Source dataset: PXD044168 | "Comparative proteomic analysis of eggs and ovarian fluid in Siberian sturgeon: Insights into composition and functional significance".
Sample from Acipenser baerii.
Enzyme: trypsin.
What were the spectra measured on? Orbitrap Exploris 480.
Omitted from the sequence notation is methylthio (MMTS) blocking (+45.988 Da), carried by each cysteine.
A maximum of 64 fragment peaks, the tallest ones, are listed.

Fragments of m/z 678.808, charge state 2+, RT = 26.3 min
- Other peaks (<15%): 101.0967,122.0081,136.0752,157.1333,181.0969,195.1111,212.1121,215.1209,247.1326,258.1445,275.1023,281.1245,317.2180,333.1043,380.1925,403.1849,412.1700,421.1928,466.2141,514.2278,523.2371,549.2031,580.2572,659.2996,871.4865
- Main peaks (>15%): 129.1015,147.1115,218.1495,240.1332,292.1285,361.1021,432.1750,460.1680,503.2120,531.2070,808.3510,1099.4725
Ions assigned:
147.1115 y1+ +K
218.1495 y2+ +A
317.2180 y3+ +V
466.2141 y4+ +C
523.2371 y5+ +G
580.2572 y6+ +G
808.3510 y8+ +MP
1099.4725 y10+ +YQ
258.1445 b2+ +KE
129.1015 y1-H2O+
240.1332 b2-H2O+
292.1285 int. YQ
361.1021 int. PGGC
460.1680 int. PGGCV
531.2070 int. PGGCVA
136.0752 Y immonium
Interpretation: KEYQMPGGCVAK, probability 0.99
Mods: only the fixed ones
Formula: C57H93N15O17S3
Theoretical neutral mass: 1355.6036 Da
Intensity explained: 73%
Bonds covered: 8 of 11
Source protein: Vitellogenin-like (AOXY_G13922, A0AAD8G1Q3)
Residues: 1631-1642
Precursor neutral mass: 1355.601 Da
Order taken from the database: K1-E2, Y3-Q4, M5-P6